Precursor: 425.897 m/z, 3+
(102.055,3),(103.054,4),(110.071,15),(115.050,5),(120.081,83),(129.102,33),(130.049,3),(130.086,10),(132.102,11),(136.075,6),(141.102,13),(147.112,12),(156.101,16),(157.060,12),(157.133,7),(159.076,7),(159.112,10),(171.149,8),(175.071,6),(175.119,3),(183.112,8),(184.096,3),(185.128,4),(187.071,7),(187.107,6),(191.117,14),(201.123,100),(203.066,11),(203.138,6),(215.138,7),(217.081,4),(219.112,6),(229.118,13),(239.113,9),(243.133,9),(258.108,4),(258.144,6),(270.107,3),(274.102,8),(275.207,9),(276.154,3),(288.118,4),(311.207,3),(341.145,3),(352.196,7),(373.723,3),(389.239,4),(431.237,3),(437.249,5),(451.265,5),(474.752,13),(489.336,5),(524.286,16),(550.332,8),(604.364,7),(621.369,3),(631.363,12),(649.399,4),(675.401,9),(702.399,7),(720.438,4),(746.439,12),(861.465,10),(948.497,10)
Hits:
1. DIVSDAADTIKK (99%)
PTMs: none | Formula: C54H94N14O21 | Calculated mass: 1274.6718 Da | Bonds covered: 9 of 11 | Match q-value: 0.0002 | Protein match: Bm8877 (Bm8877, A0A0H5S2K4) | Residues: 7-18 | Protein's organism: Brugia malayi | Residues the ladder does not order: D1-I2, T9-I10
Peak identities:
a2: 201.123
y1-H2O: 129.102
y10++: 524.286
b2: 229.118
y9++: 474.752
y1: 147.112
y7: 746.439
y8: 861.465
y1-NH3: 130.086
y9: 948.497
y2: 275.207
y6: 675.401
internal SDA: 274.102
y5: 604.364
y4: 489.336
internal ADT: 288.118
internal DAA: 258.108
y7++: 373.723
y8++: 431.237
internal ADT-H2O: 270.107

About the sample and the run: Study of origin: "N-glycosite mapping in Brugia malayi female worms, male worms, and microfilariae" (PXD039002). This sample is of Brugia malayi origin. Sample conditions: material: microfilariae; time: microfilariae; treatment: PNGase F deglycosylation in 18O water; extract: total tryptic peptides (no enrichment). Digested with trypsin. These are HCD spectra acquired on Q Exactive.